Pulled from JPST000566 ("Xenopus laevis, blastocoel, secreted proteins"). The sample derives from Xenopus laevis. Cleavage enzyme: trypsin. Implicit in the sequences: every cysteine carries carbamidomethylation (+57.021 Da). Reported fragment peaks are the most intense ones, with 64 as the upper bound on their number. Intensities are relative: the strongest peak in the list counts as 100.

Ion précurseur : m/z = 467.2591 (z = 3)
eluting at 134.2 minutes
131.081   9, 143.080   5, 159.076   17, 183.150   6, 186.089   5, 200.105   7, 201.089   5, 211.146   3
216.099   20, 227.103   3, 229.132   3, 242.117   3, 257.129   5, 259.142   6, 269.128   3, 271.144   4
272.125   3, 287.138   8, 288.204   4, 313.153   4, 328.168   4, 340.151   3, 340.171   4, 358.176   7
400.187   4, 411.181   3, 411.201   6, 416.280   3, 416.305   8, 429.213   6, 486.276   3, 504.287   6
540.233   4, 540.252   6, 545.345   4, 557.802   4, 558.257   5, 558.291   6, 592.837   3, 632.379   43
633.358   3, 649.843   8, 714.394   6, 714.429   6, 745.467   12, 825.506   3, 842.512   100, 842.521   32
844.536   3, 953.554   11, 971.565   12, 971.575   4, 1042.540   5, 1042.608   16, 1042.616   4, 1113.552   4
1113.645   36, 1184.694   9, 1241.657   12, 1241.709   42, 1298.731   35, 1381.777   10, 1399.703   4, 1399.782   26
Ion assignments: 416.305 y3+ +LRK; 545.345 y4+ +E; 632.379 y5+ +S; 745.467 y6+ +L; 842.512 y7+ +P; 971.565 y8+ +E; 486.276 y8++; 1042.608 y9+ +A; 1113.645 y10+ +A; 1184.694 y11+ +A; 592.837 y11++; 1241.709 y12+ +G; 1298.731 y13+ +G; 649.843 y13++; 159.076 b2+ +TG; 216.099 b3+ +G; 287.138 b4+ +A; 358.176 b5+ +A; 429.213 b6+ +A; 558.257 b7+ +E; 825.506 y7-NH3+; 953.554 y8-H2O+; 269.128 b4-H2O+; 340.171 b5-H2O+; 411.201 b6-H2O+; 540.233 b7-H2O+; 131.081 a2+; 259.142 a4+; 1399.782 parent+; 143.080 int. AA; 183.150 int. PL-CO; 186.089 int. GGA; 200.105 int. GAA; 201.089 int. AE; 211.146 int. PL; 227.103 int. EP; 257.129 int. GGAA; 271.144 int. GAAA; 272.125 int. AAE
Likeliest peptide: TGGAAAEPLSELRK (very strong, 99%)
Mods: none
Molecular formula: C59H102N18O21
Precursor error: +6.3 ppm
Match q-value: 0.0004
Neutral mass: 1398.755 Da
Order not fixed by the main ion series: L12-K14